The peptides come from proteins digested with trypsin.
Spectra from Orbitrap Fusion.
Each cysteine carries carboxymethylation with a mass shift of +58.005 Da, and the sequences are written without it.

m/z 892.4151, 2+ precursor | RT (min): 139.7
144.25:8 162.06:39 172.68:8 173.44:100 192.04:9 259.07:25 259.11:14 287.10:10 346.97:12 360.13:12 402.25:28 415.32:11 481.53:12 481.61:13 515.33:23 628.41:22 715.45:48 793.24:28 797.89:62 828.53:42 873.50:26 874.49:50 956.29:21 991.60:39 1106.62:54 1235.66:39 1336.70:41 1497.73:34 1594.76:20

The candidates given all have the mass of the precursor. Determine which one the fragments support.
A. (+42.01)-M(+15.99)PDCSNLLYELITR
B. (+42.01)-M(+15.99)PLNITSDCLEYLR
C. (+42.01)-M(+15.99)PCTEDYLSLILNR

C, namely (+42.01)-M(+15.99)PCTEDYLSLILNR.

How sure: 0.90
Fragment assignments:
  402.25 y3
  515.33 y4
  628.41 y5
  715.45 y6
  828.53 y7
  991.60 y8
  1106.62 y9
  1235.66 y10
  1336.70 y11
  1497.73 y12
  1594.76 y13
  797.89 y13++
  287.10 b2
  793.24 b6
  956.29 b7
  162.06 a1
  259.11 a2
  259.07 int PC